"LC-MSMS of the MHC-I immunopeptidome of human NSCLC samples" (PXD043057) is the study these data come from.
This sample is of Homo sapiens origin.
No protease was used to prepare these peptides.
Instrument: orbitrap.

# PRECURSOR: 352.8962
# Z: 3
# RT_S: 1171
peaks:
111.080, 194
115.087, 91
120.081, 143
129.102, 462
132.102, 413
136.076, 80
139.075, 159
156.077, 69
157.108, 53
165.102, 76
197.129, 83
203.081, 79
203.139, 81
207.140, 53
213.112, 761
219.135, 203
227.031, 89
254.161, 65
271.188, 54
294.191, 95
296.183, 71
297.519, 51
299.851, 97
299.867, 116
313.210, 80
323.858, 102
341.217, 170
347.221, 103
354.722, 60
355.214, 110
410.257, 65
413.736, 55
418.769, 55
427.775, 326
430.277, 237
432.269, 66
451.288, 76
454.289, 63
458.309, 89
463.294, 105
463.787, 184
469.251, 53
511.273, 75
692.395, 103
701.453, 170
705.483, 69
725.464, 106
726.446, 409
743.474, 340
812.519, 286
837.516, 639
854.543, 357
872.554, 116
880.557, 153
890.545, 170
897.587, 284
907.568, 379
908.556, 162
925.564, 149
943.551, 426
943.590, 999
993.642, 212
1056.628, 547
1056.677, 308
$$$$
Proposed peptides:
1. RRSRGLKAL - 98%
Formula: C44H85N19O11; Precursor mass error: -0.8 ppm; Matched intensity: 31%; Bond coverage: 4 of 8; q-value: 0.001; Protein: Extended synaptotagmin-2 (ESYT2, A0FGR8); Residues: 150-158; Stretches of unproven order: S3-L6
Annotation:
* 837.516 = b7-NH3
* 132.102 = y1
* 726.446 = b6
* 907.568 = b8-H2O
* 854.543 = b7
* 427.775 = b7^2+
* 1056.677 = precursor
* 908.556 = b8-NH3
* 355.214 = b6-NH3^2+
* 463.294 = b8^2+
* 347.221 = precursor-NH3^3+
* 203.139 = y2
* 313.210 = b2
* 296.183 = b2-NH3
* 454.289 = b8-H2O^2+
* 354.722 = b6-H2O^2+
* 418.769 = b7-H2O^2+
* 157.108 = b2^2+